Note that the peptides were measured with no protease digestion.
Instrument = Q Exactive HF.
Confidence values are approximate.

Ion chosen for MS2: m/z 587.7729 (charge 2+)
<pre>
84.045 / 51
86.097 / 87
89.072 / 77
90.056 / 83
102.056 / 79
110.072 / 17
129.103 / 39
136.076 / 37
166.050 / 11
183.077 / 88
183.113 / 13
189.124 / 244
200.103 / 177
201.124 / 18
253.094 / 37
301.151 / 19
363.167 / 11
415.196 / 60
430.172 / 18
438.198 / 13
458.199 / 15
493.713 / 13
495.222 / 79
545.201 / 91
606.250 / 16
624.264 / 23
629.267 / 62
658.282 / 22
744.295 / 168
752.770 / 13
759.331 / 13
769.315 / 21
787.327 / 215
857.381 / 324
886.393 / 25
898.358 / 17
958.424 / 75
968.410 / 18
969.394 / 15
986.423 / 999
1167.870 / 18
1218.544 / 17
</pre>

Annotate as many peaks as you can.
90.056 [y1 +A] | 189.124 [y2 +V] | 200.103 [b2 +AQ] | 363.167 [b3 +Y] | 629.267 [b5 +EH] | 744.295 [b6 +D] | 857.381 [b7 +L] | 986.423 [b8 +E] | 493.713 [b8^2] | 183.077 [b2-17] | 968.410 [b8-18] | 969.394 [b8-17] | 958.424 [a8] | 253.094 [internal HD] | 430.172 [internal YEH] | 495.222 [internal EHDL] | 545.201 [internal YEHD] | 84.045 [immonium E-18] | 86.097 [immonium L/I] | 102.056 [immonium E] | 110.072 [immonium H] | 136.076 [immonium Y]

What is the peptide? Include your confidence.
1) AQYEHDLEVA (near certain)

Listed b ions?
b2, b3, b5, b6, b7 and b8.